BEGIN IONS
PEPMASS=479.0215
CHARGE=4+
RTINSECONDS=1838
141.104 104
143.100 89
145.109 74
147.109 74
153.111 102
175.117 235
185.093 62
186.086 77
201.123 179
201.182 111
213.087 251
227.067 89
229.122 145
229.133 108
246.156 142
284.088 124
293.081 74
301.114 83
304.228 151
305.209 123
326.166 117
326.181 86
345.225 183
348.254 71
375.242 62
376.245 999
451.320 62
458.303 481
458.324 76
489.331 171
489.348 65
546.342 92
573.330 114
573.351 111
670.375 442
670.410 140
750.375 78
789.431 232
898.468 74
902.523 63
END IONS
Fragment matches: {"175.117": "y1+", "246.156": "y2+", "345.225": "y3+", "458.303": "y4+", "573.330": "y5+", "670.375": "y6+", "898.468": "y8+", "376.245": "b1+", "489.331": "b2+", "546.342": "b3+", "789.431": "b5+", "902.523": "b6+", "229.133": "y2-NH3+", "348.254": "a1+", "186.086": "internal-GQ", "213.087": "internal-PD", "301.114": "internal-GQD", "326.166": "internal-PDL", "305.209": "tag ion"}
Top hit: [iTRAQ8plex]-AIGQDLLNNPDLVAR (firm, 99%)
Modified residues: an iTRAQ 8-plex tag on the N-terminus; Formula: C76[13C]7H141N24[15N]O26; Monoisotopic mass: 1912.0685 Da; Mass error: -6.0 ppm; Share of listed intensity explained: 66%; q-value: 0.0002; Species: Arachis hypogaea; Observed mass: 1912.057 Da; Order not shown by the fragments: Q4-D5

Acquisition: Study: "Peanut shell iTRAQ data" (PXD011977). The sample comes from Arachis hypogaea. Experimental condition: run type: fraction series; material: shell; extract: high-pH reversed-phase peptide fraction; itraq channels: mixed treatment conditions. Enzyme: trypsin. MS instrument: TripleTOF 5600.